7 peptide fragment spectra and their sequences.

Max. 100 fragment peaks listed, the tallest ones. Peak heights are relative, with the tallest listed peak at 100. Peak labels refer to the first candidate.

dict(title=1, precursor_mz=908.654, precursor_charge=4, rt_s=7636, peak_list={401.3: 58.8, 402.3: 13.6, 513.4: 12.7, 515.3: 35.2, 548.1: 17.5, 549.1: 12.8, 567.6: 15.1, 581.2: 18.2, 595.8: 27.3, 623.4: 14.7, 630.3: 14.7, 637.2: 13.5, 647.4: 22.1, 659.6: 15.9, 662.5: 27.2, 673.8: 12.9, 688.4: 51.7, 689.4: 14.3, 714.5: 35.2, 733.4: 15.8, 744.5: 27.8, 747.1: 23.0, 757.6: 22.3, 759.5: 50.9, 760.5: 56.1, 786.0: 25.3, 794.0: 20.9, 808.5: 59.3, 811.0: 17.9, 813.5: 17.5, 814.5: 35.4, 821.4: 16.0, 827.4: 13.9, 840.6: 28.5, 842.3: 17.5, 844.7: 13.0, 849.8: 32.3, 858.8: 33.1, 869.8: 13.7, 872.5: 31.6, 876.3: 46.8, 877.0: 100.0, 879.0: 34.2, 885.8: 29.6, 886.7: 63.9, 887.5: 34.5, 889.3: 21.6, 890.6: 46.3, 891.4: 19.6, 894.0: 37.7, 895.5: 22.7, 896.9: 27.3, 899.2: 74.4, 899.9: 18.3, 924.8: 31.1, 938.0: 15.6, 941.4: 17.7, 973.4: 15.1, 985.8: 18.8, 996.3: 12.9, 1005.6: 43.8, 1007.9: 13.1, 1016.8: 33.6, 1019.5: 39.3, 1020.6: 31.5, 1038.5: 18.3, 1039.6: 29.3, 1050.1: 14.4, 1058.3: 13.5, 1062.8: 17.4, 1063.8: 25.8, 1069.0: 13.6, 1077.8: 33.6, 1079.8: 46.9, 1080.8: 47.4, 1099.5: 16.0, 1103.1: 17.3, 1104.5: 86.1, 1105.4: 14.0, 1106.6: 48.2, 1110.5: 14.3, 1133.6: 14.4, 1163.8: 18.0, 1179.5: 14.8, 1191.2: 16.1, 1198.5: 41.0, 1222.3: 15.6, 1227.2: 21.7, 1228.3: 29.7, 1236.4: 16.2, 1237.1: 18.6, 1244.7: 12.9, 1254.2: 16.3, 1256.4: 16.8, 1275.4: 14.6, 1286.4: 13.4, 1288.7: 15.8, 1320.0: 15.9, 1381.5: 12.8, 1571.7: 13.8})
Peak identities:
401.3 → y3+
548.1 → y4+
647.4 → y5+
973.4 → y9+
1133.6 → y10+
924.8 → y18++
1106.6 → y21++
1198.5 → y23++
1227.2 → y24++
688.4 → b4+
759.5 → b5+
1019.5 → b7+
1179.5 → b8+
1236.4 → b9+
985.8 → b16++
630.3 → y5-NH3+
402.3 → y3+ isotope
689.4 → b4+ isotope
1020.6 → b7+ isotope
Proposed peptides:
* (tmt)-LDTEAPYC(cam)GPSSYNQGQESGAGC(cam)GPGDVFPER | 0.90

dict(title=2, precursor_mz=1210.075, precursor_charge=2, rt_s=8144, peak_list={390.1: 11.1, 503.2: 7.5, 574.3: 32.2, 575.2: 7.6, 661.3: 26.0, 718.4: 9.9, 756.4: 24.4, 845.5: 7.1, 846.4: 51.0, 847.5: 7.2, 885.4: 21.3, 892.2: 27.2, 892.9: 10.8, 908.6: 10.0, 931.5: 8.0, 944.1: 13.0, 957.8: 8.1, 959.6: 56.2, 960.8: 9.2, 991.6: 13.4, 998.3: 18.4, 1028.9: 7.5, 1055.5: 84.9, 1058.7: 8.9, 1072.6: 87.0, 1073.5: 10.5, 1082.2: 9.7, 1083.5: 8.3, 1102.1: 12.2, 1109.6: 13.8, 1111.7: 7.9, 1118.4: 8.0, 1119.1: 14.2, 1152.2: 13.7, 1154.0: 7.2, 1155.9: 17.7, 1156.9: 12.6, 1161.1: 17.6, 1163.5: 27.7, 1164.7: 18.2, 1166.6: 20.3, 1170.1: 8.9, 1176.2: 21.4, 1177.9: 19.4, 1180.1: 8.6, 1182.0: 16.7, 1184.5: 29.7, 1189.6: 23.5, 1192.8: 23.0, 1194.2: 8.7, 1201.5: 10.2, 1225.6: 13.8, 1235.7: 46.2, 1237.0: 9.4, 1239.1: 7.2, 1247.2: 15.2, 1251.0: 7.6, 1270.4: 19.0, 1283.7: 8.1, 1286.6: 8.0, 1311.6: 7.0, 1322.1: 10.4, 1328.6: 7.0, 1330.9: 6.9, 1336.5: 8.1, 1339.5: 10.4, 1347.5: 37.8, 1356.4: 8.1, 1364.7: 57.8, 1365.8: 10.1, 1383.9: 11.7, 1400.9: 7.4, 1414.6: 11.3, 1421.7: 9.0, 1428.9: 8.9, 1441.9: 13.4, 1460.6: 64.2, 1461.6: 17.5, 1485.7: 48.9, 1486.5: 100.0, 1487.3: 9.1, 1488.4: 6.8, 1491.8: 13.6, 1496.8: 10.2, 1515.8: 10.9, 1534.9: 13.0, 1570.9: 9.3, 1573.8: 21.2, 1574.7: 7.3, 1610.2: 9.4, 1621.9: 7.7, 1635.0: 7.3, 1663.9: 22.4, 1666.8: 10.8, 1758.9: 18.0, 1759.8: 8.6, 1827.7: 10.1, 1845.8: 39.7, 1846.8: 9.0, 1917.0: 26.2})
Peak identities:
756.4 → y5+
885.4 → y6+
1055.5 → y8+
1184.5 → y9+
1347.5 → y10+
1460.6 → y11+
1573.8 → y12+
1758.9 → y14+
1845.8 → y15+
1917.0 → y16+
390.1 → b1+
503.2 → b2+
574.3 → b3+
661.3 → b4+
718.4 → b5+
846.4 → b6+
959.6 → b7+
1072.6 → b8+
1235.7 → b9+
1364.7 → b10+
1421.7 → b11+
1534.9 → b12+
1663.9 → b13+
931.5 → a7+
847.5 → b6+ isotope
1073.5 → b8+ isotope
1365.8 → b10+ isotope
1461.6 → y11+ isotope
1574.7 → y12+ isotope
1759.8 → y14+ isotope
1846.8 → y15+ isotope
Proposed peptides:
* (tmt)-C(cam)LASGQILYEGLEYC(cam)EER | 0.99

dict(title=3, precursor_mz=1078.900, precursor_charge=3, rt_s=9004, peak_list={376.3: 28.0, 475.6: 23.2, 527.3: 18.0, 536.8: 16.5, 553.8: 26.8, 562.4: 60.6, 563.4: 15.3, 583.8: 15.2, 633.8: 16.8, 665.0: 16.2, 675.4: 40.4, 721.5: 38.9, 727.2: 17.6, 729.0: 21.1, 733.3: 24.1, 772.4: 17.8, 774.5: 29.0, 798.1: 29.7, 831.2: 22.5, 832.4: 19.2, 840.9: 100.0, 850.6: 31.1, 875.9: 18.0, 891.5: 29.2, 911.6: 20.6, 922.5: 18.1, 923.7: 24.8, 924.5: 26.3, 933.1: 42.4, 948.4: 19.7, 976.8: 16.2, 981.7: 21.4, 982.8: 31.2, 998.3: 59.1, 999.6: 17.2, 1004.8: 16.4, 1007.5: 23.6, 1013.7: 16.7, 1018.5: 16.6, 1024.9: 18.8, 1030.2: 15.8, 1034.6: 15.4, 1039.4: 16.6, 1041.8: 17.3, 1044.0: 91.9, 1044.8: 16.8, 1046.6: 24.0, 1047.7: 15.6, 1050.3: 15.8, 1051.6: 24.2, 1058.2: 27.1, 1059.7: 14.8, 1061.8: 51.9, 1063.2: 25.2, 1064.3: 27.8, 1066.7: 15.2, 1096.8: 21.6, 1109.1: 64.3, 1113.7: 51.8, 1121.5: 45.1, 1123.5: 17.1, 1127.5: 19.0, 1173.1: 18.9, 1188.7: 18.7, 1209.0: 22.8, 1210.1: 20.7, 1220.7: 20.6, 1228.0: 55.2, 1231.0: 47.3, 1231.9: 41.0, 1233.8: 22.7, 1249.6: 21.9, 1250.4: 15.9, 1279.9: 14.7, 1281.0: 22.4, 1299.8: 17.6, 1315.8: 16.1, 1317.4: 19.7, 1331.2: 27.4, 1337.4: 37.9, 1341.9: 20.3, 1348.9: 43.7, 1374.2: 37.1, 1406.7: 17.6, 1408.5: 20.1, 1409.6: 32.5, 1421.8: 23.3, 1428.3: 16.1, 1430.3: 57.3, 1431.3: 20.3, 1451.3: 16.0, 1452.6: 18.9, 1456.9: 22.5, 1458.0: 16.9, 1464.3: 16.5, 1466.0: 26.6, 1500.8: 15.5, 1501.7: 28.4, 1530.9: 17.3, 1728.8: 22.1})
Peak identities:
376.3 → y1+
562.4 → y2+
675.4 → y3+
774.5 → y4+
911.6 → y5+
1113.7 → y7+
1456.9 → y10+
729.0 → y10++
1127.5 → y17++
1452.6 → b10+
840.9 → b12++
1061.8 → b16++
1231.0 → b19++
1337.4 → b21++
563.4 → y2+ isotope
1458.0 → y10+ isotope
Proposed peptides:
* (tmt)-FPESYQNELDNLVMVLSDHVIWK(tmt) | 0.90

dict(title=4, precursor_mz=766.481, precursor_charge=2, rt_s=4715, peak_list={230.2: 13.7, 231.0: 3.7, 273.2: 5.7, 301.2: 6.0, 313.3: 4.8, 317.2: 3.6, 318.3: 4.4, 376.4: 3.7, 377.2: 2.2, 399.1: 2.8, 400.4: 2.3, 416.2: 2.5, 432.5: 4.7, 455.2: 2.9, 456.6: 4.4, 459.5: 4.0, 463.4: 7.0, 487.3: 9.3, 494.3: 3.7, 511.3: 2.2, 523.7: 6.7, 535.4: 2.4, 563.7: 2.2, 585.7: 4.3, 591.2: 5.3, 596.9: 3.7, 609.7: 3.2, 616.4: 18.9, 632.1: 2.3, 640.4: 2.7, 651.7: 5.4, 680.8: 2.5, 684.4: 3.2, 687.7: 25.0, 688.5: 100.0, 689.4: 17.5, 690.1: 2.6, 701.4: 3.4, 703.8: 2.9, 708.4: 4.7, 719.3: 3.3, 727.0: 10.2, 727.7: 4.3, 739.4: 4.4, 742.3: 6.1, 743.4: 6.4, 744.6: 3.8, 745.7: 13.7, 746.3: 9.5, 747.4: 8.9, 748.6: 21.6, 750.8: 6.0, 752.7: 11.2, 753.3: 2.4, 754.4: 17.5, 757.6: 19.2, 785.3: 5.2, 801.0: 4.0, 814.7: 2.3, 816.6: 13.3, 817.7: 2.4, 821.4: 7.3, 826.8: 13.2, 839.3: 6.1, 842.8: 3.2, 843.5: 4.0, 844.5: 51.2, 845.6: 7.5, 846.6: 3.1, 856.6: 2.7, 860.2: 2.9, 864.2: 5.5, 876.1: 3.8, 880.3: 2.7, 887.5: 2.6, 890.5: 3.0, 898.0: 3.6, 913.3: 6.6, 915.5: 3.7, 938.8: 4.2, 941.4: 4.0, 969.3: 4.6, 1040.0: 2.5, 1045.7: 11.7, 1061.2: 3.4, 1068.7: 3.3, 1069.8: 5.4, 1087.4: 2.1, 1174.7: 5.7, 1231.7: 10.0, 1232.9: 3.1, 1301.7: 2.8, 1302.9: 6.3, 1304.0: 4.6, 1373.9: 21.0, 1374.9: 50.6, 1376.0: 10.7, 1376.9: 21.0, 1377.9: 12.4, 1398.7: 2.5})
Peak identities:
376.4 → y1+
463.4 → y2+
688.5 → y4+
1045.7 → y5+
1231.7 → y6+
616.4 → y6++
301.2 → b1+
487.3 → b2+
844.5 → b3+
1069.8 → b5+
273.2 → a1+
816.6 → a3+
757.6 → precursor-H2O++
689.4 → y4+ isotope
845.6 → b3+ isotope
1232.9 → y6+ isotope
Proposed peptides:
* (tmt)-AWK(tmt)PQSK(tmt) | 0.98

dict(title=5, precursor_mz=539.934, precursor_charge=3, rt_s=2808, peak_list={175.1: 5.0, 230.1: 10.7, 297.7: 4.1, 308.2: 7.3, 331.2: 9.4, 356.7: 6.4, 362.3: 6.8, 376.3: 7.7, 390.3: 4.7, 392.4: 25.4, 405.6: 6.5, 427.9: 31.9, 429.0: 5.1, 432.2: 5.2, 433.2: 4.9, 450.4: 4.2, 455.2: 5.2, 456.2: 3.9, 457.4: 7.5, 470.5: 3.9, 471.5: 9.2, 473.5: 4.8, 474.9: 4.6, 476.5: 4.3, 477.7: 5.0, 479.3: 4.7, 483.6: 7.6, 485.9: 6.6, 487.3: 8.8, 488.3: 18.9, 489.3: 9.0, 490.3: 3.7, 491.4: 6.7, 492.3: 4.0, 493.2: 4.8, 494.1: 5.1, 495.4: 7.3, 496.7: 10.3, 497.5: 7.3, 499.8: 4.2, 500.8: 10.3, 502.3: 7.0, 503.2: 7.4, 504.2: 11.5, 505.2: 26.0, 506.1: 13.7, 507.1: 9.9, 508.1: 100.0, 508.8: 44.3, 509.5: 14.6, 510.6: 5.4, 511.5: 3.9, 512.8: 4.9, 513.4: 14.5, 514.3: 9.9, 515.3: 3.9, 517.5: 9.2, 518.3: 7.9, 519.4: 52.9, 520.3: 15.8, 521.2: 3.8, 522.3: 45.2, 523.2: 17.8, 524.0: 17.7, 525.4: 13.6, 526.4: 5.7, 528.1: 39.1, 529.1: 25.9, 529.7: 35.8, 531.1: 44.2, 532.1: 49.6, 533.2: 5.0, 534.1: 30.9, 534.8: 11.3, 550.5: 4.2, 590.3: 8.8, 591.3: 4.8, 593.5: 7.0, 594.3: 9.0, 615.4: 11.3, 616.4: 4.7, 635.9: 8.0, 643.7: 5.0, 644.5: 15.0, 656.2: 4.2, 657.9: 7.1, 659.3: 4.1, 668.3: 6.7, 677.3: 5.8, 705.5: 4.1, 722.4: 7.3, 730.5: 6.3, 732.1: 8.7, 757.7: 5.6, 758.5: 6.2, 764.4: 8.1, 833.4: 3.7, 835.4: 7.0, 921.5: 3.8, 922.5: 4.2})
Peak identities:
175.1 → y1+
432.2 → y3+
519.4 → y4+
590.3 → y5+
677.3 → y6+
764.4 → y7+
835.4 → y8+
390.3 → b1+
487.3 → b2+
615.4 → b3+
427.9 → b6++
471.5 → b7++
534.1 → precursor-H2O+++
520.3 → y4+ isotope
616.4 → b3+ isotope
Proposed peptides:
* (tmt)-C(cam)PQPAASSASEQR | 0.90

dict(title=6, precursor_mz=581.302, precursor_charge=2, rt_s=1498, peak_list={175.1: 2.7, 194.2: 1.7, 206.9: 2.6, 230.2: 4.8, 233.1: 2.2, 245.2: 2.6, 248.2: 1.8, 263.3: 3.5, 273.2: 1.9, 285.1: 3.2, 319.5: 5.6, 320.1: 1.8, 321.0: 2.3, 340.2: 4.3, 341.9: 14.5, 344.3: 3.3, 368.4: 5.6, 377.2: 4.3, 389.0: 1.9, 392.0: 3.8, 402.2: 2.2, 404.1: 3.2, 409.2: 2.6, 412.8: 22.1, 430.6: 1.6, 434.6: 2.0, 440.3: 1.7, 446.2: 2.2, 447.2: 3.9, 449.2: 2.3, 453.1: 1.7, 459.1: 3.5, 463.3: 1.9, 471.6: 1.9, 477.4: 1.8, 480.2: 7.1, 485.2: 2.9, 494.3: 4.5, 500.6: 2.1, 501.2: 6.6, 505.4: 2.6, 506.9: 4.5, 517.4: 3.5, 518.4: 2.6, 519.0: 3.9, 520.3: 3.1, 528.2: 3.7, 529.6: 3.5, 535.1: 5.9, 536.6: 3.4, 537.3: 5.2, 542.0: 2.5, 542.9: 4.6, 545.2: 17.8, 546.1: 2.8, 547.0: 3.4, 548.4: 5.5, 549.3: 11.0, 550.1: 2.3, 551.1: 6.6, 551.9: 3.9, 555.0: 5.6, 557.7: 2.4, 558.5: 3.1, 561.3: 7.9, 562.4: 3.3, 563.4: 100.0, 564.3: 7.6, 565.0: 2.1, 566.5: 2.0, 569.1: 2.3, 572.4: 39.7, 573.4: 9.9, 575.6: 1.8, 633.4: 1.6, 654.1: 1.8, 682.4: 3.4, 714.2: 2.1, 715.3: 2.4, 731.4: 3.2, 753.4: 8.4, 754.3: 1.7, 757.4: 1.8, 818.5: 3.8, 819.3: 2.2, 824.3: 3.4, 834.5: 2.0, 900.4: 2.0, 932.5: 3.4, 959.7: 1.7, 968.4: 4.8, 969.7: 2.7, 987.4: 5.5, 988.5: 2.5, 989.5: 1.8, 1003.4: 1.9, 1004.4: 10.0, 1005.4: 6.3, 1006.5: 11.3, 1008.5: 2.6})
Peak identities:
175.1 → y1+
409.2 → y3+
480.2 → y4+
731.4 → y6+
344.3 → b1+
545.2 → b3+
682.4 → b4+
341.9 → b4++
753.4 → b5+
824.3 → b6+
412.8 → b6++
987.4 → b7+
528.2 → b3-NH3+
572.4 → precursor-H2O++
546.1 → b3+ isotope
754.3 → b5+ isotope
988.5 → b7+ isotope
Proposed peptides:
* (tmt)-NSNHAAYR | 0.99

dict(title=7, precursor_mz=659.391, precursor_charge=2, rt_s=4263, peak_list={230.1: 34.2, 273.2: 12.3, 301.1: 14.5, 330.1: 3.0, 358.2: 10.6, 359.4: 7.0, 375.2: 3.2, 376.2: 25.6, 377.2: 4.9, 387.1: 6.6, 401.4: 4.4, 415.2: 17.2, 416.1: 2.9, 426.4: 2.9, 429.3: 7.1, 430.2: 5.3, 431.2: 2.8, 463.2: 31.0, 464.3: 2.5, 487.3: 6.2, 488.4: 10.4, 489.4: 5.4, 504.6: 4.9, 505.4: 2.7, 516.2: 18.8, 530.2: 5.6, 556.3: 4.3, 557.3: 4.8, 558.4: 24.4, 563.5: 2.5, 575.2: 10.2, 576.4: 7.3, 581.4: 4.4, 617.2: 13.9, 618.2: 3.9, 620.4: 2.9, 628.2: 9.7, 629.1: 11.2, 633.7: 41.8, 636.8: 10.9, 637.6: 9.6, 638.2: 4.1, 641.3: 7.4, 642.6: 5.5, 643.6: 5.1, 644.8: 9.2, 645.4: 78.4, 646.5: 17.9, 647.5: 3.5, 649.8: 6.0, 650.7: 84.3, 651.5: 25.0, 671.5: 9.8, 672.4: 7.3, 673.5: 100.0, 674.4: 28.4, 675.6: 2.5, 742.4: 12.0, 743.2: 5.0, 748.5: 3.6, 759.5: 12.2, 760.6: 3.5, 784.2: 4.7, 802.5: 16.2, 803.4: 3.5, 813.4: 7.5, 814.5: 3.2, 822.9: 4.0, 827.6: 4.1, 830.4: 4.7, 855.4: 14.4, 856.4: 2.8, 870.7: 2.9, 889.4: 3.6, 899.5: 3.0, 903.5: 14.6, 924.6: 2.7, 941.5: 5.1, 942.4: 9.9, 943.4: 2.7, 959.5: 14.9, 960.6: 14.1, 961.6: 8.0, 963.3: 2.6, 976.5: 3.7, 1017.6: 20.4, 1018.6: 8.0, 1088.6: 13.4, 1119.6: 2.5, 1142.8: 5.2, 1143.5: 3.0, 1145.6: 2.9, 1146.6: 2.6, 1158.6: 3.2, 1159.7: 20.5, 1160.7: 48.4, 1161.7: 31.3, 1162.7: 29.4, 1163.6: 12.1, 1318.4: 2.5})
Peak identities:
376.2 → y1+
463.2 → y2+
673.5 → y4+
802.5 → y5+
903.5 → y6+
1017.6 → y7+
301.1 → b1+
415.2 → b2+
516.2 → b3+
645.4 → b4+
742.4 → b5+
855.4 → b6+
942.4 → b7+
358.2 → y1-H2O+
558.4 → y3-H2O+
628.2 → b4-NH3+
273.2 → a1+
387.1 → a2+
650.7 → precursor-H2O++
377.2 → y1+ isotope
416.1 → b2+ isotope
464.3 → y2+ isotope
646.5 → b4+ isotope
674.4 → y4+ isotope
743.2 → b5+ isotope
803.4 → y5+ isotope
856.4 → b6+ isotope
943.4 → b7+ isotope
1018.6 → y7+ isotope
Proposed peptides:
* (tmt)-ANTEPISK(tmt) | 0.99

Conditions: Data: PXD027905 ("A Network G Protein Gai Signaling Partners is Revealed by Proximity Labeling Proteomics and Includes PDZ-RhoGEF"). This one is from Homo sapiens. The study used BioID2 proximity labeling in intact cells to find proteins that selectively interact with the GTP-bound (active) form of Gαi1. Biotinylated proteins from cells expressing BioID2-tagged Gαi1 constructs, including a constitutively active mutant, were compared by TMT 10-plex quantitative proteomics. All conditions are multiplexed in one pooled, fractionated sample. Digestion was done with trypsin. Spectra were recorded on Orbitrap Fusion using CID fragmentation. Expect fragment mass errors of up to 0.5 m/z.